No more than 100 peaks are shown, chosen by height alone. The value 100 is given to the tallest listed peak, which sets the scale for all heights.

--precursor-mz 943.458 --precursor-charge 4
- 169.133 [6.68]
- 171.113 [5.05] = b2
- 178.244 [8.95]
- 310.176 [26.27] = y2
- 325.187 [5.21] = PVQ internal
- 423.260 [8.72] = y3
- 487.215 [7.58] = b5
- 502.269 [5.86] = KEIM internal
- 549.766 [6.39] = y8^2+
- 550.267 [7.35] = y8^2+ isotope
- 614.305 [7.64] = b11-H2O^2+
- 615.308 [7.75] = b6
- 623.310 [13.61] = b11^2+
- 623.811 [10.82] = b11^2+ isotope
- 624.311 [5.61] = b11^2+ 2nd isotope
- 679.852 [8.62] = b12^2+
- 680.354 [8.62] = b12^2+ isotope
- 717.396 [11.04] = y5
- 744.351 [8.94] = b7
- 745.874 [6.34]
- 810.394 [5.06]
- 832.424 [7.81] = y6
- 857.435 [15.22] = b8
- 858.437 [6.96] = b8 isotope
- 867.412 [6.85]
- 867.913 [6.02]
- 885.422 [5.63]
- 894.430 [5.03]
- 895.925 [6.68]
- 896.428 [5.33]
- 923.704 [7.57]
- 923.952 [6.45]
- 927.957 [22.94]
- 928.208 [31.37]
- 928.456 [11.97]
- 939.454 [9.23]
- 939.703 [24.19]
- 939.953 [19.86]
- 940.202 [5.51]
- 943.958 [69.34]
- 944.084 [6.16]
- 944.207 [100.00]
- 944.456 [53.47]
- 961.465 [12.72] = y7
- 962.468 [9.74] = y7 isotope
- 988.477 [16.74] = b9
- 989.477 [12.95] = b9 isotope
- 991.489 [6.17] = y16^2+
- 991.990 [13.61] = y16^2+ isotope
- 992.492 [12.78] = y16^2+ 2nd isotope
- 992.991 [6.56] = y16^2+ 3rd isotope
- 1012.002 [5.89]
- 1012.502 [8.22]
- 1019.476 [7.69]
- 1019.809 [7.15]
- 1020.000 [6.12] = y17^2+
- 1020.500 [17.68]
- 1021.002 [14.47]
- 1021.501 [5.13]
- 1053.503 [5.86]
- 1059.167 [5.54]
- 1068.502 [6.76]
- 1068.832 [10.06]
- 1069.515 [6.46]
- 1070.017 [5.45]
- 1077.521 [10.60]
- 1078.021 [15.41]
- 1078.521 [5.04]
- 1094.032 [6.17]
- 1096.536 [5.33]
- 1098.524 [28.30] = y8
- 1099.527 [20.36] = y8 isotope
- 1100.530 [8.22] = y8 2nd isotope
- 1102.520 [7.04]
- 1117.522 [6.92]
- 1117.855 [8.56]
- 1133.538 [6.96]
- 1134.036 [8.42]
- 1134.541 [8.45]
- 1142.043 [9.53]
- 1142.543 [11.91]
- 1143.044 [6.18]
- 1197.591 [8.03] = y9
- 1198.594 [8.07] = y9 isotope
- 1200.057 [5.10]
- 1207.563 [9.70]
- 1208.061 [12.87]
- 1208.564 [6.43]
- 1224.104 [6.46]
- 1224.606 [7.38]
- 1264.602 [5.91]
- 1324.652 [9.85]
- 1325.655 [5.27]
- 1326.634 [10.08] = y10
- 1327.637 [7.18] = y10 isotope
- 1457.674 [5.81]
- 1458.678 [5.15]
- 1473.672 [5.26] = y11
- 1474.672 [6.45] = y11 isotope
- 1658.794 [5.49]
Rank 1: LGSNDKEIMKELMENGPVQALM[Oxidation]EVHEDFFLYK [secure, 99%]
PTMs: oxidation on M22 | Theoretical neutral mass: 3769.8042 Da | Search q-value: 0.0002 | Protein match: Tubulointerstitial nephritis antigen-like (TINAGL1, Q9GZM7) | Protein's organism: Homo sapiens | Precursor neutral mass: 3769.803 Da | Stretches of unproven order: L1-G2, S3-D5, K10-E11, M13-N15, P17-L21, Y31-K32

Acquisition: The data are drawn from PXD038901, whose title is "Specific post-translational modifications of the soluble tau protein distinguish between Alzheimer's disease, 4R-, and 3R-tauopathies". The sample was obtained from Homo sapiens. The sample: material: post mortem brain cortex. The proteins had been digested by trypsin. Precursors were fragmented using HCD; instrument: Orbitrap Fusion Lumos.